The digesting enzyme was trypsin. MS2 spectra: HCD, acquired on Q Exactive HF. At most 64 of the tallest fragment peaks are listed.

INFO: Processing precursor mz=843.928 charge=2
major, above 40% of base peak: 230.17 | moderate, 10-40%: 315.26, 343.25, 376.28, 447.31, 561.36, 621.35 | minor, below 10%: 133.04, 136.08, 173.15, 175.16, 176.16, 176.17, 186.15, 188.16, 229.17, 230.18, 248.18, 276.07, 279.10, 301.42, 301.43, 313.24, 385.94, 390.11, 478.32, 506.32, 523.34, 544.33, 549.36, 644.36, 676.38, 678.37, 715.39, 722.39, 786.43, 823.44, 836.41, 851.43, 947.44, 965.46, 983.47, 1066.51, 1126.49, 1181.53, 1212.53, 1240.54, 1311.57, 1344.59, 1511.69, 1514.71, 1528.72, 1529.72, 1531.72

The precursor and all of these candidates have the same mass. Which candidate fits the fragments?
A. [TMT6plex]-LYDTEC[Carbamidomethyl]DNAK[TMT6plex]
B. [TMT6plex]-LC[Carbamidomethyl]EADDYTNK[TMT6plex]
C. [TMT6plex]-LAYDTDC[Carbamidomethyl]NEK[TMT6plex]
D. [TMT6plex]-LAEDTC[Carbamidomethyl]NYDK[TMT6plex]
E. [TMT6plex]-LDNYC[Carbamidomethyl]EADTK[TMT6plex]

The answer is A. Count the b and y ions that match: 17 for A, 4 for B, 4 for C, 4 for D and 4 for E.

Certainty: 99%
Peak assignments: immonium C(cam) at 133.04; immonium Y at 136.08; intact tag at 230.17; internal-C[Carbamidomethyl]D at 276.07; internal-YD at 279.10; a1 at 315.26; b1 at 343.25; y1 at 376.28; internal-C[Carbamidomethyl]DN at 390.11; y2 at 447.31; a2 at 478.32; b2 at 506.32; y3-NH3 at 544.33; y3 at 561.36; b3 at 621.35; y4 at 676.38; b4 at 722.39; a5 at 823.44; y5 at 836.41; b5 at 851.43; y6-H2O at 947.44; y6 at 965.46; y7 at 1066.51; b7 at 1126.49; y8 at 1181.53; a8 at 1212.53; b8 at 1240.54; b9 at 1311.57; y9 at 1344.59